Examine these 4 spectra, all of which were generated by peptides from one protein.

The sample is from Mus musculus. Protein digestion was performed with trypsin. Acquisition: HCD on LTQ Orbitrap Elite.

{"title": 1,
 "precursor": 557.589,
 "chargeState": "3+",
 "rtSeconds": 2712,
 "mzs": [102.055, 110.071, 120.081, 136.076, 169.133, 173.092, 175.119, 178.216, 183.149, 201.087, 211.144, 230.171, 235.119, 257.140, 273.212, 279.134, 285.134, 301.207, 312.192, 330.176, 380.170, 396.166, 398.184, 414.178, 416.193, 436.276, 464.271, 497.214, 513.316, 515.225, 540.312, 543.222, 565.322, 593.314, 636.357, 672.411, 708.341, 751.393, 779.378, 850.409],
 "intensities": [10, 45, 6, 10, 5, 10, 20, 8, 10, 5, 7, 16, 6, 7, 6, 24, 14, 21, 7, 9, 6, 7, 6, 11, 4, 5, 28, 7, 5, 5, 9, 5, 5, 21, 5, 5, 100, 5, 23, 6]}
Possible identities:
1) [TMT6plex]-AYEDAAEEFHPY, probability 99%
Peak labels: 708.341 -> b4 | 110.071 -> immonium H | 464.271 -> b2 | 279.134 -> y2 | 779.378 -> b5 | 301.207 -> b1 | 593.314 -> b3 | 230.171 -> whole tag | 285.134 -> int. FH | 414.178 -> int. EFH | 173.092 -> int. AE-CO | 136.076 -> immonium Y | 102.055 -> immonium E | 257.140 -> int. FH-CO | 396.166 -> int. EFH-H2O | 235.119 -> int. HP | 120.081 -> immonium F | 850.409 -> b6 | 273.212 -> a1 | 398.184 -> y3-H2O | 201.087 -> int. AE | 565.322 -> a3 | 436.276 -> a2 | 543.222 -> int. EEFH | 416.193 -> y3

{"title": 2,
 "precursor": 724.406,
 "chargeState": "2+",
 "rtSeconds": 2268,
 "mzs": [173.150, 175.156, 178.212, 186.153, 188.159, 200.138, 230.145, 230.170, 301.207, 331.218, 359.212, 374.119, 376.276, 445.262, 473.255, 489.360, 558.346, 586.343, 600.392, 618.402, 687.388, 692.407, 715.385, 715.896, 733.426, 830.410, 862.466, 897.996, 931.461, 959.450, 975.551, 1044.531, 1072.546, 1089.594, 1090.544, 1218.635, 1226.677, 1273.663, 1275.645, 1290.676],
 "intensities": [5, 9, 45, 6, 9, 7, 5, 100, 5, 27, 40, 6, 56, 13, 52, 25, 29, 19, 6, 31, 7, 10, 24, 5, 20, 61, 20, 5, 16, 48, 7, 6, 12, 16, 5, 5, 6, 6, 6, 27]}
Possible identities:
1) [TMT6plex]-ENIEDEIK[TMT6plex], probability 99%
Peak labels: 230.170 -> whole tag | 830.410 -> b5 | 376.276 -> y1 | 473.255 -> b2 | 959.450 -> b6 | 359.212 -> b1 | 618.402 -> y3 | 558.346 -> a3 | 331.218 -> a1 | 489.360 -> y2 | 715.385 -> b4 | 733.426 -> y4 | 862.466 -> y5 | 586.343 -> b3 | 931.461 -> a6 | 1089.594 -> y7 | 445.262 -> a2 | 1072.546 -> b7 | 687.388 -> a4 | 975.551 -> y6 | 374.119 -> int. EDE | 600.392 -> y3-H2O | 715.896 -> precursor-NH3(2+)

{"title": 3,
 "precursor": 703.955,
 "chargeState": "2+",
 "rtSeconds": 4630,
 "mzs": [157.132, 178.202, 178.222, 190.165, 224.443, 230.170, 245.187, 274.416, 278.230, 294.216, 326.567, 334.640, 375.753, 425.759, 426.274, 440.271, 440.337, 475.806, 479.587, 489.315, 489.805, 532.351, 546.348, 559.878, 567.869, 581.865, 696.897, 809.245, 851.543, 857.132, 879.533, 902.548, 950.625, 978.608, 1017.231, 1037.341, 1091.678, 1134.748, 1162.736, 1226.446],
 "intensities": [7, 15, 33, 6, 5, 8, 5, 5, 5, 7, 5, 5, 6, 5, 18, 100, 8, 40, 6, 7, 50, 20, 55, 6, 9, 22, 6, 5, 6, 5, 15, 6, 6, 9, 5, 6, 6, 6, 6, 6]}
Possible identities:
1) [TMT6plex]-K[TMT6plex]YEVLALL, probability 90%
Peak labels: 546.348 -> b5(2+) | 489.805 -> b4(2+) | 581.865 -> b6(2+) | 879.533 -> b3 | 978.608 -> b4 | 230.170 -> whole tag | 851.543 -> a3 | 1091.678 -> b5 | 1162.736 -> b6 | 245.187 -> y2

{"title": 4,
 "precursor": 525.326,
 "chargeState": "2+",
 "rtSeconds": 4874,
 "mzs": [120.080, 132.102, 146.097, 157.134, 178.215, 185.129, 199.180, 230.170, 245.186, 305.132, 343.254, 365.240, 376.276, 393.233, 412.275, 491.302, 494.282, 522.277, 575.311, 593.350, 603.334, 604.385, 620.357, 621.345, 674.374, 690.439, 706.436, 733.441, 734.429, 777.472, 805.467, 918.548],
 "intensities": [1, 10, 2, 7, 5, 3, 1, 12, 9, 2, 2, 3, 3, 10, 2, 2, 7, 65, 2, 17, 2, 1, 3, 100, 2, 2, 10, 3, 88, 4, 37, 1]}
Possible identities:
1) [TMT6plex]-YEVLALL, probability 99%
Peak labels: 621.345 -> b3 | 734.429 -> b4 | 522.277 -> b2 | 805.467 -> b5 | 593.350 -> a3 | 230.170 -> whole tag | 393.233 -> b1 | 132.102 -> y1 | 706.436 -> a4 | 245.186 -> y2 | 494.282 -> a2 | 157.134 -> int. LA-CO | 777.472 -> a5 | 365.240 -> a1 | 185.129 -> int. LA | 603.334 -> b3-H2O | 918.548 -> b6

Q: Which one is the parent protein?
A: Calsequestrin-1 (Casq1, O09165).

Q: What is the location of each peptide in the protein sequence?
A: KYEVLALL (63-70), YEVLALL (64-70), ENIEDEIK (174-181), AYEDAAEEFHPY (196-207).

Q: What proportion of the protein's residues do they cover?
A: Residue count: 28 covered of 405 total (7%).